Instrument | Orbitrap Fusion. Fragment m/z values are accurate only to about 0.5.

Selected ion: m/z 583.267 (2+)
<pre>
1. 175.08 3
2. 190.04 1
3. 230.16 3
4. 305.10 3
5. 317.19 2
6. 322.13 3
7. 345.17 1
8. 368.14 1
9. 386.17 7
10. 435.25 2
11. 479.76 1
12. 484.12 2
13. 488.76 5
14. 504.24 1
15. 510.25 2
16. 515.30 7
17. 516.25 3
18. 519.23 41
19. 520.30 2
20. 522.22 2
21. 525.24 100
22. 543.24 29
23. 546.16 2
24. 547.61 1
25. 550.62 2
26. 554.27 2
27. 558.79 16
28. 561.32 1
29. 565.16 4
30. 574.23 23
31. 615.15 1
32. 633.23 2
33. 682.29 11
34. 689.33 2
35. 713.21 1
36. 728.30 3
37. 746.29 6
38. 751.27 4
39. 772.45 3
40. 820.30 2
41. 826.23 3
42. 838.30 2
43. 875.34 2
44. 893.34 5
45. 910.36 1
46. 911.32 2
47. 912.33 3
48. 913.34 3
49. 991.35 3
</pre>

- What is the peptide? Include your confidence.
  (tmt)-SS(ph)C(cam)SLFR
How sure: high, 90%
Could also be: (tmt)-S(ph)SC(cam)SLFR [very low, 10%]
Positional isomers that this scan does not fully resolve.

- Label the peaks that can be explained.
  175.08 (y1) | 305.10 (y2-NH3) | 322.13 (y2) | 386.17 (b2-H3PO4) | 435.25 (y3) | 484.12 (b2) | 522.22 (y4) | 546.16 (b3-H3PO4) | 574.23 (precursor-H2O²⁺) | 633.23 (b4-H3PO4) | 682.29 (y5) | 746.29 (b5-H3PO4) | 751.27 (y6-H3PO4) | 826.23 (b5-H2O) | 893.34 (b6-H3PO4) | 991.35 (b6)

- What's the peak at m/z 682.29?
  Ion y5 is the peak at m/z 682.29: the last 5 residues (CSLFR), charge 1+.

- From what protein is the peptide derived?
  Exocyst complex component 3-like protein 4 (EXOC3L4, Q17RC7), residues 79 to 85.

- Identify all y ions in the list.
  y1, y2, y3, y4 and y5.